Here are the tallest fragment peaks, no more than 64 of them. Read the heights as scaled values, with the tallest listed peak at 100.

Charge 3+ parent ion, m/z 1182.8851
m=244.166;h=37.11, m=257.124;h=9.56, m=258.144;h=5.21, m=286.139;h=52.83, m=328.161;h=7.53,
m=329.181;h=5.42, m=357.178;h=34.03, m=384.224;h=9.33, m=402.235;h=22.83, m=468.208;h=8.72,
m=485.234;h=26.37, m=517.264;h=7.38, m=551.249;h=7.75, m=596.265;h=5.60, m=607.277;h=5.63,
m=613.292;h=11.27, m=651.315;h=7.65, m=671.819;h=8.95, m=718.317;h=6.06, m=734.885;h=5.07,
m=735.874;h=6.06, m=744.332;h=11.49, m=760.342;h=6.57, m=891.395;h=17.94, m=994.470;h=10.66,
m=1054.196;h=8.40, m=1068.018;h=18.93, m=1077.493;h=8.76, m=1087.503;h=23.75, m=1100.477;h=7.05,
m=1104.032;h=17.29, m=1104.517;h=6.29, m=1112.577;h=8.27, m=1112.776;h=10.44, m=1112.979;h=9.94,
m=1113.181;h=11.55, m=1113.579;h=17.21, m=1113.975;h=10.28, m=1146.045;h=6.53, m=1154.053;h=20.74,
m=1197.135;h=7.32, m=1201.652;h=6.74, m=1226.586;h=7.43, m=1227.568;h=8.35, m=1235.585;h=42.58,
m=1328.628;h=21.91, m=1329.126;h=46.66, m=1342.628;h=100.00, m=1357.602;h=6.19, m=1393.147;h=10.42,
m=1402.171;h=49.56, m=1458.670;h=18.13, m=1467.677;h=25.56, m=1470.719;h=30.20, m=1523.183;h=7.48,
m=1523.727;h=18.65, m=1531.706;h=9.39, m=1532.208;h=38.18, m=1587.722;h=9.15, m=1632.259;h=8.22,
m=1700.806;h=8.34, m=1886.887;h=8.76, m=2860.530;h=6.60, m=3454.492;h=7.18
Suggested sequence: GDIAQQMFWYTAFTADMVKPGTPVMNEDGTPK
Reliability: 99%
PTMs: none
Precursor mass error: +0.8 ppm
Intensity explained: 75%
Bonds covered: 20 of 31
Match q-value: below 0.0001
From protein: Carbohydrate ABC transporter substrate-binding protein, CUT1 family (Pden_4387, A1BAA7)
Location: 344-375
Species: Paracoccus denitrificans
Identified fragments: {"244.166": "y2", "257.124": "internal QQ", "258.144": "a3", "286.139": "b3", "328.161": "internal AQQ", "329.181": "a4", "357.178": "b4", "384.224": "y4-H2O", "402.235": "y4", "468.208": "b5-NH3", "485.234": "b5", "517.264": "y5", "596.265": "b6-NH3", "613.292": "b6", "671.819": "y13++", "735.874": "y14++", "744.332": "b7", "760.342": "y7", "891.395": "b8", "994.470": "y19++", "1068.018": "y20++", "1077.493": "b9", "1087.503": "y10", "1154.053": "y22++", "1226.586": "y23-H2O++", "1227.568": "y12-H2O", "1235.585": "y23++", "1328.628": "b24++", "1329.126": "b24++ M+1", "1342.628": "y13", "1393.147": "y25-H2O++", "1402.171": "y25++", "1458.670": "y26-H2O++", "1467.677": "y26++", "1470.719": "y14", "1523.183": "y27-NH3++", "1531.706": "y27++", "1700.806": "y16", "1886.887": "y18"}

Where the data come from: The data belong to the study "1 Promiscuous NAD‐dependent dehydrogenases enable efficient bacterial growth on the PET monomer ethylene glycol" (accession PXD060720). Taxon: Paracoccus denitrificans SD1. Experimental condition: material: cells. The digesting enzyme was trypsin. The peptide ions were fragmented by HCD; the mass spectrometer was Orbitrap Exploris 480.